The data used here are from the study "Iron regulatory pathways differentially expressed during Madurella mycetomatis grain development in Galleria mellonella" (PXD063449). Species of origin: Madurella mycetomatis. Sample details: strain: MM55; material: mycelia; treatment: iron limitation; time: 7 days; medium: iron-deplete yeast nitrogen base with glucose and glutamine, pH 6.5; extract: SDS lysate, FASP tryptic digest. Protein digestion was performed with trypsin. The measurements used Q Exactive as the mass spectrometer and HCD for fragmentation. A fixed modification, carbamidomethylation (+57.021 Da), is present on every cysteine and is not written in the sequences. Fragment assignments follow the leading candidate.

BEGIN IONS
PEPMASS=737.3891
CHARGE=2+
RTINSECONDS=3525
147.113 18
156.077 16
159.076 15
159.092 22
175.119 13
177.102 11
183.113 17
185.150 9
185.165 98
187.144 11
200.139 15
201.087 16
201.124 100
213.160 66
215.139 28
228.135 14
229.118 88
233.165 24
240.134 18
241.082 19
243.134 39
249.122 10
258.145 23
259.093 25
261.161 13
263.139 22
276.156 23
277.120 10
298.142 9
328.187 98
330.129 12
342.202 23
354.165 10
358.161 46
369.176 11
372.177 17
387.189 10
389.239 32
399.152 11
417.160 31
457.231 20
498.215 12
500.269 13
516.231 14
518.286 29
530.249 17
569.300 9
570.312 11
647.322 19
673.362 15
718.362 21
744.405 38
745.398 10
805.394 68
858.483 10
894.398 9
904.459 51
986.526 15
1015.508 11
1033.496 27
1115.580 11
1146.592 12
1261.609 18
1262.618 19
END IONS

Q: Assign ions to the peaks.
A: y1 +K at 147.11, y2 +E at 276.16, y3 +L at 389.24, y4 +E at 518.29, y5 +E at 647.32, y6 +A at 718.36, y7 +S at 805.39, y8 +V at 904.46, y9 +E at 1033.50, y10 +L at 1146.59, y11 +D at 1261.61, b2 +VL at 213.16, b3 +D at 328.19, b5 +LE at 570.31, y2-H2O at 258.15, y4-H2O at 500.27, a2 at 185.17, int SA at 159.08, int AE at 201.09, int LD-CO at 201.12, int LE-CO at 215.14, int LD at 229.12, int EE-H2O at 241.08, int LE at 243.13, int EE at 259.09, int AEE at 330.13, int LDL at 342.20, int EEL-H2O at 354.17, int DLE at 358.16, int EEL at 372.18, int EVSA at 387.19, int SAEE at 417.16, int DLEV at 457.23, y11 isotope at 1262.62

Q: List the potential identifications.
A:
1. VLDLEVSAEELEK [very high]

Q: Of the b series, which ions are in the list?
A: b2, b3 and b5.

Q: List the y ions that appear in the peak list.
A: y1, y2, y3, y4, y5, y6, y7, y8, y9, y10 and y11.